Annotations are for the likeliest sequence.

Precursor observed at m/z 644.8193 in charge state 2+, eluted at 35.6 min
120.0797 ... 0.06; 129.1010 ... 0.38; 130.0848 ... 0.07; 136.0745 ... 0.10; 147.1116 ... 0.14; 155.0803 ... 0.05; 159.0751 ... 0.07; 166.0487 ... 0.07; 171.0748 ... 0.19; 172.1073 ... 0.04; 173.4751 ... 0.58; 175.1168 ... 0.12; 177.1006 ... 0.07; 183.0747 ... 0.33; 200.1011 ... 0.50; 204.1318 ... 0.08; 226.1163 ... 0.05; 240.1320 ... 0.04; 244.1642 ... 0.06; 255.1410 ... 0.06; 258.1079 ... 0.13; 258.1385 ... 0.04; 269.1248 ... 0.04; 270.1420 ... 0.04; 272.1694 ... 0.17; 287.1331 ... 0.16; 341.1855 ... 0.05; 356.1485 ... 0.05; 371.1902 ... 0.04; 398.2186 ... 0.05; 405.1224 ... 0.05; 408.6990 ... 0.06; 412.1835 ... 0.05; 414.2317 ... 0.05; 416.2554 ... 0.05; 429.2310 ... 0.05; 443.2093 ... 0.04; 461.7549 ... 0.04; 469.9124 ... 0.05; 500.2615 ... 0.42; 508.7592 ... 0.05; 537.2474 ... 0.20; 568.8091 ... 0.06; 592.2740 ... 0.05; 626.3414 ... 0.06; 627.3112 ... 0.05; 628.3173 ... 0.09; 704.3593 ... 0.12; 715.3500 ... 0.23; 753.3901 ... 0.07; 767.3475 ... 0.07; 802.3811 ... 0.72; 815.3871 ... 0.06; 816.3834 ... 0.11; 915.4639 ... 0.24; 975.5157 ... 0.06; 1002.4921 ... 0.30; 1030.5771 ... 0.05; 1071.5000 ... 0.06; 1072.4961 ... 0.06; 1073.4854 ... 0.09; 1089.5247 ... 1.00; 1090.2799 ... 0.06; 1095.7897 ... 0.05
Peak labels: y1 +R = 175.1168 | y2 +P = 272.1694 | y4 +PM = 500.2615 | y5 +Q = 628.3173 | y6 +S = 715.3500 | y7 +S = 802.3811 | y8 +L = 915.4639 | y9 +S = 1002.4921 | y10 +S = 1089.5247 | b2 +AQ = 200.1011 | b3 +S = 287.1331 | y2-NH3 = 255.1410 | y10-NH3 = 1072.4961 | b2-NH3 = 183.0747 | b3-H2O = 269.1248 | a2 = 172.1073 | int. QP = 226.1163
Proposed peptide: AQSSLSSQPMPR - high
Modified residues: none
Elemental formula: C52H89N17O19S
Calculated monoisotopic mass: 1287.6241 Da
Precursor error: -0.1 ppm
Matched intensity: 53%
Bond coverage: 9 of 11
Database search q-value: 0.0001
Observed mass: 1287.624 Da
Residues whose order the peaks leave open: A1-Q2, P9-M10

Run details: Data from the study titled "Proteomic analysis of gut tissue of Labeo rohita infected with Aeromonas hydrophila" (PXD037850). Sampled organism(s): Labeo rohita. Sample details: material: intestine tissue; treatment: vehicle (PBS injection); time: 48 hours post infection. Digestion: trypsin. Data were collected with HCD fragmentation on Orbitrap Fusion.